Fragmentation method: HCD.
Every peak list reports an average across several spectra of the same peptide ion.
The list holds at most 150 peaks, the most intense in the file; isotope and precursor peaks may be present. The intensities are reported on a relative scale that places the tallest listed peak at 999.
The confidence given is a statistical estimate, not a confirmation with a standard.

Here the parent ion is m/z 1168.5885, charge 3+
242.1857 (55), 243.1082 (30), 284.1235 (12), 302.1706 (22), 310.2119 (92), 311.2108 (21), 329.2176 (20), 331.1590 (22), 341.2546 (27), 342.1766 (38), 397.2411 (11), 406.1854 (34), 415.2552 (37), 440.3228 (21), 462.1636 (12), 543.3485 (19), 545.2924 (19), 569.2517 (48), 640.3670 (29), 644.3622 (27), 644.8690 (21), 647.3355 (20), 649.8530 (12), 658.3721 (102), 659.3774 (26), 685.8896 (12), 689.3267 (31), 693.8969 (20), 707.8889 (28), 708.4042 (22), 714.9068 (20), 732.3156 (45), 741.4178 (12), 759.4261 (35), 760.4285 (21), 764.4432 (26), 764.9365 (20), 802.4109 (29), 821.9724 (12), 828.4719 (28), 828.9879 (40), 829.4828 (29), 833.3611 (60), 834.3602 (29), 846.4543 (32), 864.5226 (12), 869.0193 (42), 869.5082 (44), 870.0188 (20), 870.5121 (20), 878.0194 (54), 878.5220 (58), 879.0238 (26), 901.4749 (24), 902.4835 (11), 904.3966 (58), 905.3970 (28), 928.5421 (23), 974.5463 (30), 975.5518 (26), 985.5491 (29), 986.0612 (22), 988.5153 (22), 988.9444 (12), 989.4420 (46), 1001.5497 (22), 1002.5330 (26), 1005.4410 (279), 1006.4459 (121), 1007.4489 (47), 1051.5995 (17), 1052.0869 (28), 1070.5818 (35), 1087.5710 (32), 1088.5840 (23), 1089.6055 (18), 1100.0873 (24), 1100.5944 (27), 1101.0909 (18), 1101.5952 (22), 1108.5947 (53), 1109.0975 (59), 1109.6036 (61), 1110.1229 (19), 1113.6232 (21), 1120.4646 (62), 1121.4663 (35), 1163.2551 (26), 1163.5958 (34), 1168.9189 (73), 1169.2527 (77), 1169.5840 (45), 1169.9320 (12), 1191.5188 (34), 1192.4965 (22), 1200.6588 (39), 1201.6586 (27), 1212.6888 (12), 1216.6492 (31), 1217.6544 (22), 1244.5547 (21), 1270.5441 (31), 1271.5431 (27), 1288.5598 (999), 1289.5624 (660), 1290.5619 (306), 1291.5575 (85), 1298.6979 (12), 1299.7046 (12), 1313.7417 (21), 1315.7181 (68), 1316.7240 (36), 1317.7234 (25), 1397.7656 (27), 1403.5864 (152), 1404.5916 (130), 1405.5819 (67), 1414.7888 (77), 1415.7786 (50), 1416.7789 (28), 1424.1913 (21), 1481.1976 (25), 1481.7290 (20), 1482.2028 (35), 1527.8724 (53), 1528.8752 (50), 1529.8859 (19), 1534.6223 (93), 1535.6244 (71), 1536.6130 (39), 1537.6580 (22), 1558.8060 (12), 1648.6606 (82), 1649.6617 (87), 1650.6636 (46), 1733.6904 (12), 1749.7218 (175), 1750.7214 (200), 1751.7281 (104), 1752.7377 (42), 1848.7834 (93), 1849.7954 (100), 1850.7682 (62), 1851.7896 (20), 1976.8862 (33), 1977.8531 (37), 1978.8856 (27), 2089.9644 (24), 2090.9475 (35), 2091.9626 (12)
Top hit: LTISKDTSKNQVVLKVTNMDPADTATYYC(cam)AR
Match confidence: confident, 99%
Other candidates: none
Mods: carbamidomethylation on C29
Chemical formula: C150H247N41O51S2
Theoretical neutral mass: 3502.7436 Da
Matched intensity: 85%
Residues whose order the peaks leave open: L1-S4, N10-Q11, C29-R31
Fragment annotation: LK internal 242.1857, NQ internal 243.1082, DPA internal 284.1235, TIS internal 302.1706, b3-H2O 310.2119, ISK-H2O internal 311.2108, ISK internal 329.2176, SKD internal 331.1590, VLK internal 341.2546, NQV internal 342.1766, b4-H2O 397.2411, y3 406.1854, b4 415.2552, VVLK internal 440.3228, TNMD internal 462.1636, b5 543.3485, y4 569.2517, b6-H2O 640.3670, b12-NH3(2+) 649.8530, b6 658.3721, b6 iso1 659.3774, b13(2+) 707.8889, y5 732.3156, b7-H2O 741.4178, b7 759.4261, b7 iso1 760.4285, b14(2+) 764.4432, b14(2+) iso1 764.9365, b15(2+) 828.4719, y6 833.3611, y6 iso1 834.3602, b8 846.4543, b16-H2O(2+) 869.0193, b16-NH3(2+) 869.5082, b16-NH3(2+) iso1 870.0188, b16-NH3(2+) iso2 870.5121, b16(2+) 878.0194, b16(2+) iso1 878.5220, b16(2+) iso2 879.0238, y7 904.3966, y7 iso1 905.3970, b17(2+) 928.5421, b9 974.5463, b9 iso1 975.5518, b18(2+) 985.5491, b18(2+) iso1 986.0612, y17(2+) 988.9444, y8 1005.4410, y8 iso1 1006.4459, y8 iso2 1007.4489, b10-H2O 1070.5818, b20-NH3(2+) 1100.0873, b20-NH3(2+) iso1 1100.5944, b20-NH3(2+) iso2 1101.0909, b20-NH3(2+) iso3 1101.5952, b20(2+) 1108.5947, b20(2+) iso1 1109.0975, b20(2+) iso2 1109.6036, b20(2+) iso3 1110.1229, y9 1120.4646, y9 iso1 1121.4663, y10 1191.5188, b11 1216.6492, b11 iso1 1217.6544, y11-H2O 1270.5441, y11-H2O iso1 1271.5431, y11 1288.5598, y11 iso1 1289.5624, y11 iso2 1290.5619, y11 iso3 1291.5575, b12-NH3 1298.6979, b12-NH3 iso1 1299.7046, b12 1315.7181, b12 iso1 1316.7240, b12 iso2 1317.7234, b13-NH3 1397.7656, y12 1403.5864, y12 iso1 1404.5916, y12 iso2 1405.5819, b13 1414.7888, b13 iso1 1415.7786, b13 iso2 1416.7789, y26(2+) 1481.1976, b14 1527.8724, b14 iso1 1528.8752, b14 iso2 1529.8859, y13 1534.6223, y13 iso1 1535.6244, y13 iso2 1536.6130, y14 1648.6606, y14 iso1 1649.6617, y14 iso2 1650.6636, y15 1749.7218, y15 iso1 1750.7214, y15 iso2 1751.7281, y15 iso3 1752.7377, y16 1848.7834, y16 iso1 1849.7954, y16 iso2 1850.7682, y16 iso3 1851.7896, y17 1976.8862, y18 2089.9644, y18 iso1 2090.9475, y18 iso2 2091.9626